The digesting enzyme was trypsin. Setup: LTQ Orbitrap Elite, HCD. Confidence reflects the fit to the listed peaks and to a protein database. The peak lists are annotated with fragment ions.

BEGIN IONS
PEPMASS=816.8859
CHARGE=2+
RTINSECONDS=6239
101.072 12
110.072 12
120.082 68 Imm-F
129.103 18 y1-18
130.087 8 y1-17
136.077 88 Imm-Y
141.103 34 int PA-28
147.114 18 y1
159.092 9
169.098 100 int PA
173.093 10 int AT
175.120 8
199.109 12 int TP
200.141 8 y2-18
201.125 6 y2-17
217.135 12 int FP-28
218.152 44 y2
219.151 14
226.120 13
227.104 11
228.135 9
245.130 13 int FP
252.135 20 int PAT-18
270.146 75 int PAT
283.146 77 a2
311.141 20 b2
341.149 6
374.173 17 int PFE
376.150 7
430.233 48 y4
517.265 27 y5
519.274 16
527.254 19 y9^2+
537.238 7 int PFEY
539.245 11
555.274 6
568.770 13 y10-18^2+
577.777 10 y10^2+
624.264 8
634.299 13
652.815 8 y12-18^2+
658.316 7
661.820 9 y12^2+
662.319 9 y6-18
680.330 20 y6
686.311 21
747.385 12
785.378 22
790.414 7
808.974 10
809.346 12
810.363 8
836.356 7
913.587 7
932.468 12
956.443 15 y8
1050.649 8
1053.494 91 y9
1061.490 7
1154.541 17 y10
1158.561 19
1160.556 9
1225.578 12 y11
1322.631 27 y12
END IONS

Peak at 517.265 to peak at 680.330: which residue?
The step is 163.065; tyrosine (Y) has residue mass 163.063 and matches it.

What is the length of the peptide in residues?
Length: 14 residues.

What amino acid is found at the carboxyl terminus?
That is lysine (K).

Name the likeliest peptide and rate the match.
YFPATPFEYSPDAK [99%]

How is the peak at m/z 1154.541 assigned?
m/z 1154.541 is assigned as y10, that is, the last 10 residues (TPFEYSPDAK), charge 1+.

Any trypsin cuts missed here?
It has none.

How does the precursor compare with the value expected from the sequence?
The deviation from the calculated m/z of 816.8827 is +4.0 ppm.

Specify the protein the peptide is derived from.
Fumarate reductase (OSM2, Q5AKX2), residues 393 to 406.